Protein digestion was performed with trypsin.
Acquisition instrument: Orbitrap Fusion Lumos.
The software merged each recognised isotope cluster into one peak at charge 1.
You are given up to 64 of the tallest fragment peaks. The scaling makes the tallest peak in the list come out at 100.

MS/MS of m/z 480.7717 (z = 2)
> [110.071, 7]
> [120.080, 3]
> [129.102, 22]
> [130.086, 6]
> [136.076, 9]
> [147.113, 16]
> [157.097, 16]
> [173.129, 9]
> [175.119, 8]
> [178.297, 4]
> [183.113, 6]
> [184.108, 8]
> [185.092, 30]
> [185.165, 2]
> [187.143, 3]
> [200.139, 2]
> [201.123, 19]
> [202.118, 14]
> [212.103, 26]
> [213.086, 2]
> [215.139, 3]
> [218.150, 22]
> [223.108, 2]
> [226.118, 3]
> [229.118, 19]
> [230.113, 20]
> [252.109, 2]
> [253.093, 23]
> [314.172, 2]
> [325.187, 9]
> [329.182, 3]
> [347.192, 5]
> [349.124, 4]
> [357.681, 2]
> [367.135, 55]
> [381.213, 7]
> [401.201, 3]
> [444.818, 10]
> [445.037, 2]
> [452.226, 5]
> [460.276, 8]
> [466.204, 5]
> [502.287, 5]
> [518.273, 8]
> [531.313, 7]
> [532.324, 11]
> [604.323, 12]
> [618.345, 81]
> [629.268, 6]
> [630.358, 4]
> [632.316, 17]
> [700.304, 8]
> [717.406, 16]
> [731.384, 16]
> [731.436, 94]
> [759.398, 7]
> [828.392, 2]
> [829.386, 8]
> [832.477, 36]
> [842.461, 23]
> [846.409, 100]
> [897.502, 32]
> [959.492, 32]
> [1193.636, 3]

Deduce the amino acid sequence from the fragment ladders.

The precursor m/z of 480.7717 at charge 2+ translates to a neutral mass of 959.529 Da.

y-ion series, C-terminus onward, starting at 19.018 (water plus a proton):
y1 147.113: +128.095 = K
y2 218.150: +71.037 = A
y3 347.192: +129.042 = E
y4 460.276: +113.084 = L/I
y5 531.313: +71.037 = A
y6 618.345: +87.032 = S
y8 832.477: +214.132 = a gap that fits L/I + T (order open)
Last y -> MH+ (whole peptide): 128.06 = A with the terminal +57.02

The steps fix (+57.02)-A<gap 214.132>SALEAK, where a mass stands for residues that they leave open. Each L may be isoleucine.

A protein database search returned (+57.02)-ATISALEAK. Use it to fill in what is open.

214.132 = TI (calculated 214.132)
Its calculated mass is 959.529 Da, and the precursor gives 959.529.

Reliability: 85%
Fragment assignments: 147.113 y1, 218.150 y2, 347.192 y3, 460.276 y4, 531.313 y5, 618.345 y6, 832.477 y8, 230.113 b2, 129.102 y1-H2O, 130.086 y1-NH3, 200.139 y2-H2O, 201.123 y2-NH3, 329.182 y3-H2O, 212.103 b2-H2O, 325.187 b3-H2O, 202.118 a2, 314.172 ALE internal, 401.201 SALE internal